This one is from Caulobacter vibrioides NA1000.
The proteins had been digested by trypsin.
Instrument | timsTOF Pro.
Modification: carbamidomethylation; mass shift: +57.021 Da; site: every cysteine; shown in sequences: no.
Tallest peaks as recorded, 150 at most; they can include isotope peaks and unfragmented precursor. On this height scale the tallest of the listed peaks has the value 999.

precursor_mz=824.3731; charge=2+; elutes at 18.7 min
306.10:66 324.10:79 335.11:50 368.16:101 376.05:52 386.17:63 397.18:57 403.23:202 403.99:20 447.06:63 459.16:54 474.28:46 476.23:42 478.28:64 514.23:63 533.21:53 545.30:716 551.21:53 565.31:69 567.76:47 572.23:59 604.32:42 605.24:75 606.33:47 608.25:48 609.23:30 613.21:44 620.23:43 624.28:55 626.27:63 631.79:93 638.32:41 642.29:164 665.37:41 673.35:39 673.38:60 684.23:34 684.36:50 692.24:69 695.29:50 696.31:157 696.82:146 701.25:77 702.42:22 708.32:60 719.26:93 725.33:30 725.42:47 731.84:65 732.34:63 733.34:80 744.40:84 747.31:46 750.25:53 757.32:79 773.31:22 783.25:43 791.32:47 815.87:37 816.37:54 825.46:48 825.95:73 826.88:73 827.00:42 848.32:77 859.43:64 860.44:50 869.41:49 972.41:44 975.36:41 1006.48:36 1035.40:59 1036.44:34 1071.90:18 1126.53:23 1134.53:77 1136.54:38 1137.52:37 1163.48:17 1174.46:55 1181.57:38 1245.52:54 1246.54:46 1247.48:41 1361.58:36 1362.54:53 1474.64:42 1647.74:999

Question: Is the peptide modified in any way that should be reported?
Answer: Yes (oxidation on M7).

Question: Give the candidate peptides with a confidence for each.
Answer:
#1 GQAEQQM[+15.9949]DAQAADLR | 0.99

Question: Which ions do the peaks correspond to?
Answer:
mz,ion
403.23,y3 +DLR
545.30,y5 +AA
673.35,y6 +Q
744.40,y7 +A
859.43,y8 +D
1006.48,y9 +M[+15.9949]
1134.53,y10 +Q
567.76,y10²⁺
631.79,y11²⁺ +Q
696.31,y12²⁺ +E
731.84,y13²⁺ +A
386.17,b4
514.23,b5 +Q
642.29,b6 +Q
975.36,b9 +M[+15.9949]DA
1174.46,b11 +QA
1245.52,b12 +A
368.16,b4-H2O
624.28,b6-H2O
815.87,prec-NH3²⁺
1647.74,prec
816.37,prec-NH3²⁺ M+1